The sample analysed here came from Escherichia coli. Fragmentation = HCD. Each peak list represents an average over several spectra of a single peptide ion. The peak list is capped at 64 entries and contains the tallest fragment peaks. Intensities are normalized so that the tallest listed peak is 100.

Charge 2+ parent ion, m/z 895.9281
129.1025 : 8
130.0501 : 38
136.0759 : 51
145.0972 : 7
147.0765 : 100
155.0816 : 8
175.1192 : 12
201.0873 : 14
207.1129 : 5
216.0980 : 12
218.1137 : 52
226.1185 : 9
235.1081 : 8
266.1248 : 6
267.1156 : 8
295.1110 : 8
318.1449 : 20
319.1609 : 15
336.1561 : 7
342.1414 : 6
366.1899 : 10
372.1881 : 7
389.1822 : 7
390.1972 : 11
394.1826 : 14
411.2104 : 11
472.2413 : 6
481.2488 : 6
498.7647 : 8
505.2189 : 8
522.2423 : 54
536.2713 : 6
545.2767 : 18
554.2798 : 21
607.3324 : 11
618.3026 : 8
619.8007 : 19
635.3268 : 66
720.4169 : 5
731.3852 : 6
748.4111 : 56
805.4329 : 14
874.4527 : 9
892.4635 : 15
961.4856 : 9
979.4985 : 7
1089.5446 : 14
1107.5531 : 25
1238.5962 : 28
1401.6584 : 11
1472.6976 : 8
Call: AANHQIIGSSQMYATAQ, probability 99%
Modifications: none | Theoretical neutral mass: 1789.8417 Da | Source protein: UPF0339 protein YegP (yegP, P76402) | Residues whose order the peaks leave open: A1-H4
Fragment matches:
y1: 147.0765
b6: 635.3268
b7: 748.4111
b5: 522.2423
y2: 218.1137
immonium Y: 136.0759
y1-NH3: 130.0501
b12: 1238.5962
b11: 1107.5531
b11^2: 554.2798
YAT-H2O internal: 318.1449
b12^2: 619.8007
b11-H2O^2: 545.2767
y3: 319.1609
b9: 892.4635
b8: 805.4329
b11-H2O: 1089.5446
y2-NH3: 201.0873
b4: 394.1826
SQ internal: 216.0980
y4: 390.1972
b13: 1401.6584
a6: 607.3324
a4: 366.1899
b9-H2O: 874.4527
b10-H2O: 961.4856
MY-CO internal: 267.1156
b14: 1472.6976
YA internal: 235.1081
MY internal: 295.1110
b5-NH3: 505.2189
b6-NH3: 618.3026
YAT internal: 336.1561
y4-H2O: 372.1881
b10: 979.4985
b7-NH3: 731.3852
b10-H2O^2: 481.2488
HQ internal: 266.1248
a7: 720.4169
YA-CO internal: 207.1129